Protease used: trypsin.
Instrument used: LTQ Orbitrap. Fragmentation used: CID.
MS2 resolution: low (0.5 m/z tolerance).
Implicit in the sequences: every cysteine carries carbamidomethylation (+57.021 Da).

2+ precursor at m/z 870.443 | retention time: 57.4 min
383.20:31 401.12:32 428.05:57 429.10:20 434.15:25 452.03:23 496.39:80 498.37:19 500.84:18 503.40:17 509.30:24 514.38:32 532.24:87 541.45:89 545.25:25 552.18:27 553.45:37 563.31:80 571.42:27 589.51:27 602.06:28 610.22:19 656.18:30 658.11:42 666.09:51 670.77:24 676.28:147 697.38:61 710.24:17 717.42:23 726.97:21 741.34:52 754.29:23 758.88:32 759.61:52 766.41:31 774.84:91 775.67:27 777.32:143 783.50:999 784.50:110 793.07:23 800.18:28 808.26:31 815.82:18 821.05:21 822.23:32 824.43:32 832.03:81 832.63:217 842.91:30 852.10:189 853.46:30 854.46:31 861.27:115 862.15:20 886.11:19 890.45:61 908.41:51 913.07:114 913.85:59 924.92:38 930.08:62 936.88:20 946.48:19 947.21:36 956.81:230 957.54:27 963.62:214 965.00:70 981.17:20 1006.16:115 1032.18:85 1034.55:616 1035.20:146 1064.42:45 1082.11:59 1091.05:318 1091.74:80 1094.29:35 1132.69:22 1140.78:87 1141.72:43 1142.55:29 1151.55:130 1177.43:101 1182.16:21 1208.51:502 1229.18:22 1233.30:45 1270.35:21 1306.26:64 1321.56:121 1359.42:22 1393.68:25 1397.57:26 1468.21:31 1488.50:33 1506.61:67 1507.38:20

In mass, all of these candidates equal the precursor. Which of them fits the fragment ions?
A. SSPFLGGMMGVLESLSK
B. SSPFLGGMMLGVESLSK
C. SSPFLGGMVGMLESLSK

A fits best.

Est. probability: 0.99
Peak assignments: 401.12 is b4-H2O | 434.15 is y4 | 532.24 is b5 | 545.25 is y5-H2O | 563.31 is y5 | 676.28 is y6 | 777.32 is b8 | 783.50 is y15++ | 832.63 is y8 | 861.27 is precursor-H2O++ | 890.45 is b9-H2O | 908.41 is b9 | 963.62 is y9 | 1064.42 is b11 | 1151.55 is y11 | 1177.43 is b12 | 1208.51 is y12 | 1321.56 is y13 | 1393.68 is b14 | 1506.61 is b15